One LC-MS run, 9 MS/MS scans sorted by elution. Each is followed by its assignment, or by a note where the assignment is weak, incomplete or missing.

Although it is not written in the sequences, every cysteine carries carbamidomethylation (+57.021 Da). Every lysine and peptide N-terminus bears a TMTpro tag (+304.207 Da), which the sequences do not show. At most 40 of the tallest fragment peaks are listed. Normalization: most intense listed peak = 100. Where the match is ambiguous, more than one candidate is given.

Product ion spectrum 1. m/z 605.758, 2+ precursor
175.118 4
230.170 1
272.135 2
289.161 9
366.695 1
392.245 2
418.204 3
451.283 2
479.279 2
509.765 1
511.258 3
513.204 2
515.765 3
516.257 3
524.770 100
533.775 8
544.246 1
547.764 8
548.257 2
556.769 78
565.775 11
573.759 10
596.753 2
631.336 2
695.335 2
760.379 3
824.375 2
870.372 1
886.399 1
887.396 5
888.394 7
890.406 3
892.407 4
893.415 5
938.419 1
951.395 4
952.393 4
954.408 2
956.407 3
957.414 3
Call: SSM[+15.9949]S[+79.9663]ENR
How sure: 95%
Other contenders: none
Molecular formula: C37[13C]7H77N12[15N]2O21PS; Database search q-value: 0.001; Residues whose order the peaks leave open: M3-S4
Interpreted peaks: 175.12 [y1], 272.14 [y2-NH3], 289.16 [y2], 392.25 [b1], 418.20 [y3], 451.28 [a2], 479.28 [b2], 556.77 [precursor-H3PO4++], 573.76 [precursor-CH4SO++], 596.75 [precursor-H2O++], 695.34 [b4-H3PO4], 824.38 [b5-H3PO4], 938.42 [b6-H3PO4]

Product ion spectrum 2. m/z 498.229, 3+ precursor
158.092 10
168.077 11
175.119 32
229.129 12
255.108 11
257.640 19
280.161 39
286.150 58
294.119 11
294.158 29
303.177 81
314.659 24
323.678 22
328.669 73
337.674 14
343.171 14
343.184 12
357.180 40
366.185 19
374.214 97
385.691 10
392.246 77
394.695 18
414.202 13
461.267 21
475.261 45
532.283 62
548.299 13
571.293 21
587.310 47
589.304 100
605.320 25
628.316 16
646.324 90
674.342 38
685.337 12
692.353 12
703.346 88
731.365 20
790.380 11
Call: SS[+79.9663]SGSGGGGTAGAR
How sure: 45%
Other contenders: SSS[+79.9663]GSGGGGTAGAR (35%); SSSGS[+79.9663]GGGGTAGAR (10%); S[+79.9663]SSGSGGGGTAGAR (10%)
Interpreted peaks under the best match: 158.09 [y1-NH3], 175.12 [y1], 229.13 [y2-NH3], 257.64 [y6-H2O++], 286.15 [y3-NH3], 303.18 [y3], 314.66 [y8-H2O++], 343.17 [y9-H2O++], 374.21 [y4], 392.25 [b1], 461.27 [b2-H3PO4], 475.26 [y5], 532.28 [y6], 548.30 [b3-H3PO4], 571.29 [y7-H2O], 589.30 [y7], 605.32 [b4-H3PO4], 628.32 [y8-H2O], 646.32 [y8], 685.34 [y9-H2O], 692.35 [b5-H3PO4], 703.35 [y9], 790.38 [y10]

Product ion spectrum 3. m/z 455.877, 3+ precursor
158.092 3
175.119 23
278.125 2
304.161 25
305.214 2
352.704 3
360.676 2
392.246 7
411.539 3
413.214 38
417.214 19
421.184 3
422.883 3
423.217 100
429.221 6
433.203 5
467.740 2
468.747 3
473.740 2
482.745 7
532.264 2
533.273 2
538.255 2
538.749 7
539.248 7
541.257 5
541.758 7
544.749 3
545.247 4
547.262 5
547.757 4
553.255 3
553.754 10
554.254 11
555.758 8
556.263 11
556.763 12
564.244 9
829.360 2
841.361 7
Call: SS[+79.9663]SRMEER
How sure: 50%
Other contenders: SSS[+79.9663]RMEER (45%); S[+79.9663]SSRMEER (5%)
Interpreted peaks under the best match: 158.09 [y1-NH3], 175.12 [y1], 304.16 [y2], 305.21 [tag ion], 352.70 [b4-H3PO4++], 360.68 [y5++], 392.25 [b1], 423.22 [precursor-H3PO4+++], 433.20 [y3], 482.75 [b6-H3PO4++], 547.26 [b7-H3PO4++], 564.24 [y4]

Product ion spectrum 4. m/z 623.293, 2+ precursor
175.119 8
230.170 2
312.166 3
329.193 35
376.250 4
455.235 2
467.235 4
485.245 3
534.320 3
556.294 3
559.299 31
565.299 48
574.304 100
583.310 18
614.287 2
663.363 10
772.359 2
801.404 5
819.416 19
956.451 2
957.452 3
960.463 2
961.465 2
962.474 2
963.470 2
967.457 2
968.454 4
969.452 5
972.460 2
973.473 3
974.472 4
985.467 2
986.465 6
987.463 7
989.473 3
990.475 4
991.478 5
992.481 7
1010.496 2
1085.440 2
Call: ASAESS[+79.9663]PGR
How sure: 85%
Other contenders: ASAES[+79.9663]SPGR (10%)
Molecular formula: C41[13C]7H82N13[15N]2O21P; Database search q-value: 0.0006; Residues whose order the peaks leave open: S2-A3, S5-S6, P7-G8
Interpreted peaks under the best match: 175.12 [y1], 312.17 [y3-NH3], 329.19 [y3], 376.25 [b1], 485.25 [y5-H3PO4], 534.32 [b3], 574.30 [precursor-H3PO4++], 614.29 [precursor-H2O++], 663.36 [b4], 772.36 [y8-H3PO4], 819.42 [b6-H3PO4]

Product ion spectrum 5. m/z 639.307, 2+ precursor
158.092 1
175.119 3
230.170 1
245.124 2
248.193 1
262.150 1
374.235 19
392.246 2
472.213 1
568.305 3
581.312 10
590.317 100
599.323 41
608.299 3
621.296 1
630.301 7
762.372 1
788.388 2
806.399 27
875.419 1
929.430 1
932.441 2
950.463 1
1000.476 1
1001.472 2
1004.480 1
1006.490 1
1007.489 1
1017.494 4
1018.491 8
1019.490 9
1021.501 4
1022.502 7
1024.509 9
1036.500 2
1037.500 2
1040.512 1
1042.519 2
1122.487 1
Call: S[+79.9663]PTGSTTSR
How sure: 99%
Other contenders: none
Molecular formula: C42[13C]7H86N13[15N]2O22P; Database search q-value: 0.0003; Residues whose order the peaks leave open: P2-T3, G4-T7
Interpreted peaks: 158.09 [y1-NH3], 175.12 [y1], 245.12 [y2-NH3], 262.15 [y2], 472.21 [b1], 590.32 [precursor-H3PO4++], 608.30 [y6], 630.30 [precursor-H2O++], 788.39 [y8-H2O], 806.40 [y8]

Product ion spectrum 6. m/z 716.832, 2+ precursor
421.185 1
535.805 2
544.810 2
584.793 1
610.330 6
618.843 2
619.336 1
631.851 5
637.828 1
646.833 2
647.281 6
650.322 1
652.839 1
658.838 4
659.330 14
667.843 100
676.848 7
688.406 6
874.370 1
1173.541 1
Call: RSAS[+79.9663]PERMD
How sure: 80%
Other contenders: RS[+79.9663]ASPERMD (15%)
Interpreted peaks under the best match: 421.19 [y3], 535.81 [b7-H3PO4++], 584.79 [b7++], 647.28 [y5], 650.32 [b8++], 667.84 [precursor-H3PO4++], 688.41 [b4-H3PO4], 874.37 [y8-H3PO4]

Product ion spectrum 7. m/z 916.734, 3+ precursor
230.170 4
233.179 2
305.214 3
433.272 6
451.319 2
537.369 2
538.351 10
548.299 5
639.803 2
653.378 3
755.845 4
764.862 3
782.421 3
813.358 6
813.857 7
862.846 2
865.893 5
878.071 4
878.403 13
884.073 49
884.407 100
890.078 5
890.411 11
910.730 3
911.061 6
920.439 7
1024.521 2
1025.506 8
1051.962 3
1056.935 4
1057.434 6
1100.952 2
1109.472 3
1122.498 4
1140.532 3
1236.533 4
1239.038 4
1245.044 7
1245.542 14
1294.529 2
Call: QNGSNDSDRYS[+79.9663]DNEEDSK
How sure: 99%
Other contenders: none
Molecular formula: C94[13C]14H169N28[15N]4O49P; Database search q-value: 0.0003; Residues whose order the peaks leave open: N2-D6, S7-D8, Y10-S11, N13-E14
Interpreted peaks: 305.21 [tag ion], 433.27 [b1], 451.32 [y1], 538.35 [y2], 639.80 [b9++], 653.38 [y3], 755.85 [b11-H3PO4++], 764.86 [y10-H3PO4++], 782.42 [y4], 813.36 [b12-H3PO4++], 813.86 [y10++], 862.85 [y11-NH3++], 865.89 [y12-H3PO4++], 884.07 [precursor-H3PO4+++], 884.41 [precursor-H3PO4+++ 13C], 910.73 [precursor-H2O+++], 911.06 [precursor-NH3+++], 920.44 [b6], 1025.51 [y6], 1056.94 [b16-H3PO4++], 1057.43 [b16-H3PO4++ 13C], 1109.47 [y17-H3PO4++], 1122.50 [b8], 1140.53 [y7]

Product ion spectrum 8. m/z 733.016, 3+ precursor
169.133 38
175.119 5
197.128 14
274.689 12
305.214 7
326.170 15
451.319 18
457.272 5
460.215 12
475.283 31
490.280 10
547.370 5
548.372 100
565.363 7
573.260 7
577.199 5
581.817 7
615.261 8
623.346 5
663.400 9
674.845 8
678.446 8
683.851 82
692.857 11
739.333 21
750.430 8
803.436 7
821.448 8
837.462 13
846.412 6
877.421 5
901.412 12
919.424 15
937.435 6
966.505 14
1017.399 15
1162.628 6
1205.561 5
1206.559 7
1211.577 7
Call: ST[+79.9663]PS[+79.9663]PTPVESSDPK
How sure: 70%
Other contenders: S[+79.9663]TPS[+79.9663]PTPVESSDPK (25%)
Interpreted peaks under the best match: 169.13 [int(PV-CO)], 197.13 [int(PV)], 274.69 [y2++], 305.21 [tag ion], 326.17 [int(PVE)], 451.32 [y1], 475.28 [b2-H3PO4], 548.37 [y2], 573.26 [b2], 581.82 [y8++], 615.26 [int(PVESSD)], 663.40 [y3], 739.33 [b4-H3PO4], 750.43 [y4], 837.46 [y5], 937.44 [b6-H3PO4], 966.51 [y6], 1017.40 [b6-H2O], 1162.63 [y8]

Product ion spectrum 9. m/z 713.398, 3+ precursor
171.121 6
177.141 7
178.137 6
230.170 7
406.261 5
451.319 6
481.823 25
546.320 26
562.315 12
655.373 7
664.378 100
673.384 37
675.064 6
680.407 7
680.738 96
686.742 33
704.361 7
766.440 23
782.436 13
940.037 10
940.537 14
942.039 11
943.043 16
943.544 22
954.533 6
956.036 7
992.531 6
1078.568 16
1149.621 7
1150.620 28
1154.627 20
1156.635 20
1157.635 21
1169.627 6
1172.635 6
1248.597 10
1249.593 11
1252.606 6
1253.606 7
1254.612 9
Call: RKS[+79.9663]PENTEGK
How sure: 60%
Other contenders: none
Interpreted peaks: 451.32 [y1], 481.82 [b3-H3PO4++], 680.74 [precursor-H3PO4+++], 1078.57 [y7]

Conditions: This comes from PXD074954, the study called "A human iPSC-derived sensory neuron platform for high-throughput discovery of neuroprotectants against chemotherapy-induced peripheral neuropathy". Organism: Homo sapiens. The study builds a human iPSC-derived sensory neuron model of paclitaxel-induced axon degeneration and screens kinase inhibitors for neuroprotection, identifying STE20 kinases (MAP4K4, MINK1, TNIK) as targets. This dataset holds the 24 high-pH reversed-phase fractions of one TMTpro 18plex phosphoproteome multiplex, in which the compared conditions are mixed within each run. Conditions of this sample: run type: fraction series; extract: Fe-NTA phosphopeptide enrichment; fraction: 7. The proteins had been digested by trypsin. Instrument: Orbitrap Ascend; fragmentation: HCD.